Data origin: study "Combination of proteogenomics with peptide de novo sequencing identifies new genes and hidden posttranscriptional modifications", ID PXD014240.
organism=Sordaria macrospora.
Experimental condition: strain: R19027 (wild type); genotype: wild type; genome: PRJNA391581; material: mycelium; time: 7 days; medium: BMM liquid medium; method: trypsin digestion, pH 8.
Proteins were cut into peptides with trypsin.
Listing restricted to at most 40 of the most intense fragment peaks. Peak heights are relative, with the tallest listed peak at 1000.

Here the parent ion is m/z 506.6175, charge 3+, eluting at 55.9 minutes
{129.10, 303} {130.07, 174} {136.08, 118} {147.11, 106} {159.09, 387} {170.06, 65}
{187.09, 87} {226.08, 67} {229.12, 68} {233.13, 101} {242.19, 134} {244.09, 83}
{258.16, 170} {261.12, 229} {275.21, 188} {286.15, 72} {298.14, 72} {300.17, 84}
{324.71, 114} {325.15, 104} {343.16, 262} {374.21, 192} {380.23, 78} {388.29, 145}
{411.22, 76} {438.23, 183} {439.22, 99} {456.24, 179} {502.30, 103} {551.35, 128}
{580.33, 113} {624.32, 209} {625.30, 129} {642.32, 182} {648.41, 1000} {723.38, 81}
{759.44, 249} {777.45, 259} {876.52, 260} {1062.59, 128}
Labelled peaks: 147.11 is y(1)+; 275.21 is y(2)+; 388.29 is y(3)+; 551.35 is y(4)+; 648.41 is y(5)+; 324.71 is y(5)++; 777.45 is y(6)+; 876.52 is y(7)+; 1062.59 is y(8)+; 244.09 is b(2)+; 343.16 is b(3)+; 456.24 is b(4)+; 642.32 is b(5)+; 129.10 is y(1)-H2O+; 759.44 is y(6)-H2O+; 380.23 is y(6)-H2O++; 226.08 is b(2)-H2O+; 325.15 is b(3)-H2O+; 438.23 is b(4)-H2O+; 439.22 is b(4)-NH3+; 624.32 is b(5)-H2O+; 625.30 is b(5)-NH3+; 723.38 is b(6)-H2O+; 229.12 is internal VE; 233.13 is internal PY-CO; 242.19 is internal LK; 258.16 is internal WV-CO; 261.12 is internal PY; 286.15 is internal WV; 300.17 is internal IW; 374.21 is internal PYL; 502.30 is internal PYLK; 136.08 is Imm-Y; 159.09 is Imm-W
Candidate: QDVIWVEPYLKK
Confidence: very high
Modifications: none; Molecular formula: C73H112N16O19; Error: +1.1 ppm; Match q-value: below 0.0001; Protein: RNA helicase (SMACR_05246, A0A8S8ZUH8); Protein positions: 391-402